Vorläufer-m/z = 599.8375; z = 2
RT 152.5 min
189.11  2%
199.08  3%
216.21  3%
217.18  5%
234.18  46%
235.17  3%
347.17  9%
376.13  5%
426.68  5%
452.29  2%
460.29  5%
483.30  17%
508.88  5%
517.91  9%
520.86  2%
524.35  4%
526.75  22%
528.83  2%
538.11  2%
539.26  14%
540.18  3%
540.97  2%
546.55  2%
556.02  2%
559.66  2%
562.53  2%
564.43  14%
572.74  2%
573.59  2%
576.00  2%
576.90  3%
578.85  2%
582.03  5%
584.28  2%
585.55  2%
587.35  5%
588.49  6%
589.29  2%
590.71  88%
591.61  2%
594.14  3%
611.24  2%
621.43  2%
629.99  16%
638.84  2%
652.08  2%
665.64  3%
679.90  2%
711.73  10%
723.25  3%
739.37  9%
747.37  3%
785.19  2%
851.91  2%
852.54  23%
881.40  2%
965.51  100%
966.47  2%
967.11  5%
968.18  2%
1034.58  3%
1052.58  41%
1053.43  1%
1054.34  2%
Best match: [+229.1629]-FFSQLLSQ, 99%
Mods: a TMT 6/10/11-plex tag on the N-terminus; Formula: C54[13C]4H88N11[15N]O15; Theoretical neutral mass: 1197.6597 Da; Precursor error: +0.7 ppm; Backbone bonds with an ion: 6 of 7; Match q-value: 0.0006; Measured neutral mass: 1197.660 Da; Order not shown by the fragments: F1-F2
Assigned peaks: y2 (234.18), y3 (347.17), y4 (460.29), y5 (588.49), b2 (524.35), b4 (739.37), b5 (852.54), b6 (965.51), b7 (1052.58), y2-NH3 (217.18), b7-H2O (1034.58), precursor-H2O^2+ (590.71), b6 iso1 (966.47), b7 iso1 (1053.43)

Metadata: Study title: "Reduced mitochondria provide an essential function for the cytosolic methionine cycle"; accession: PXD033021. Species sampled: Paratrimastix pyriformis. Recorded for this sample: material: cells; tmt channels: differential centrifugation subcellular fractions (LOPIT). enzyme=trypsin. Spectra were recorded on Orbitrap Fusion using CID fragmentation. Fragment m/z values are accurate only to about 0.5.